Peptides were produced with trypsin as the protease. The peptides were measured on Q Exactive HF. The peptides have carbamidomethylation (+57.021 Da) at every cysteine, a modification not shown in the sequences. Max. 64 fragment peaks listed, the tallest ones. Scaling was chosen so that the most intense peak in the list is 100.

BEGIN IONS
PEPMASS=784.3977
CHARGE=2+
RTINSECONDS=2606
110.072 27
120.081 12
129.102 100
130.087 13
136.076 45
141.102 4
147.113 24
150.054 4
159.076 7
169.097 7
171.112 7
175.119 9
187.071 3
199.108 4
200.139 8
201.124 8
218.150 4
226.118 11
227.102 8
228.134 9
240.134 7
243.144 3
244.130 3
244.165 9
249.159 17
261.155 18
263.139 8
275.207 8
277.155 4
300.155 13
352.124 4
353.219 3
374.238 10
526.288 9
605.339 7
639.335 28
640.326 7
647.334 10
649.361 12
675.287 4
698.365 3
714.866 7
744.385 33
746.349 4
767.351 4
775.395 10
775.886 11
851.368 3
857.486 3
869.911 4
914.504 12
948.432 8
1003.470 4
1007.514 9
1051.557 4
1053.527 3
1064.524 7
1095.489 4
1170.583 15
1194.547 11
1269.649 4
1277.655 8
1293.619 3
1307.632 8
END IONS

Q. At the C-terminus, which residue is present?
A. Lysine [K].

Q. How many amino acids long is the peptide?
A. It has 13 residues.

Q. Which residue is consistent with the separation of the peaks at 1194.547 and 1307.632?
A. The spacing of 113.085 matches leucine or isoleucine (L/I), whose residue mass is 113.084.

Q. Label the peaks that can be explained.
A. 147.113 -> y1 | 261.155 -> y2 | 374.238 -> y3 | 1064.524 -> y9 | 243.144 -> b2 | 1095.489 -> b9 | 1194.547 -> b10 | 1307.632 -> b11 | 129.102 -> y1-H2O | 130.087 -> y1-NH3 | 244.130 -> y2-NH3 | 226.118 -> b2-NH3 | 775.395 -> p-H2O++ | 775.886 -> p-NH3++ | 120.081 -> immonium F

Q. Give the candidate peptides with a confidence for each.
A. KNNFNTDNFVLNK
Chance of being right: 99%

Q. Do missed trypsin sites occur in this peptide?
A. Yes; the enzyme missed 1, after K1.